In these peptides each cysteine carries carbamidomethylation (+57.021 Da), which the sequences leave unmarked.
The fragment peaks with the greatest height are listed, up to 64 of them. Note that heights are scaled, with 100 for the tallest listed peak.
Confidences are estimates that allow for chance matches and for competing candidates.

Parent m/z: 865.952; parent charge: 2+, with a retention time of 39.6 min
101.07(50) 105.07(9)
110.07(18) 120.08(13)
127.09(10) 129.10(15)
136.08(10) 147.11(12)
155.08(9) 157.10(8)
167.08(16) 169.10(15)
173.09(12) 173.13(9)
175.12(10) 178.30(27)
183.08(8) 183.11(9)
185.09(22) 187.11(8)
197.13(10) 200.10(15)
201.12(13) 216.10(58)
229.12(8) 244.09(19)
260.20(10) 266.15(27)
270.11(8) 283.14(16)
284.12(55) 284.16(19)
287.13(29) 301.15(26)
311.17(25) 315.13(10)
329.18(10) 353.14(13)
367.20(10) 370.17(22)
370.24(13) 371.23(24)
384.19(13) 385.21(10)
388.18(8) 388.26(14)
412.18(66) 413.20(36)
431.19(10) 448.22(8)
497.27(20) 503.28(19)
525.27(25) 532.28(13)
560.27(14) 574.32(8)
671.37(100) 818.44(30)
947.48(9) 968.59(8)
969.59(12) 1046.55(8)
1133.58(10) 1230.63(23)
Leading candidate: ISQATPSVEFPADQLK (0.99)
PTMs: none; Calculated mass: 1729.8887 Da; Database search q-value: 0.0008; Organism: Scylla paramamosain; Neutral mass: 1729.889 Da; Termini: one end was not made by the enzyme
Assignments:
* 101.07 = immonium Q
* 120.08 = immonium F
* 129.10 = y1-H2O
* 147.11 = y1
* 173.13 = a2
* 183.11 = b2-H2O
* 201.12 = b2
* 260.20 = y2
* 266.15 = internal PSV-H2O
* 283.14 = internal QAT-H2O
* 284.12 = internal PAD
* 284.16 = internal PSV
* 287.13 = internal SQA
* 301.15 = internal QAT
* 311.17 = b3-H2O
* 315.13 = internal ADQ
* 329.18 = b3
* 370.24 = y3-H2O
* 371.23 = y3-NH3
* 385.21 = internal TPSV
* 388.18 = internal SQAT
* 388.26 = y3
* 412.18 = internal PADQ
* 413.20 = internal PSVE
* 431.19 = internal FPAD
* 503.28 = y4
* 525.27 = internal PADQL
* 560.27 = internal PSVEF
* 574.32 = y5
* 671.37 = y6
* 818.44 = y7
* 947.48 = y8
* 1046.55 = y9
* 1133.58 = y10
* 1230.63 = y11

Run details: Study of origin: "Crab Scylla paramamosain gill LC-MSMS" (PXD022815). The analysed material came from Scylla paramamosain. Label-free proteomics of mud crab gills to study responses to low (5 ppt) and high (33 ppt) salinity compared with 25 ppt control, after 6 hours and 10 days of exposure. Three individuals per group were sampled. Proteins were proteolysed with trypsin. Data were collected with HCD fragmentation on Orbitrap Fusion Lumos.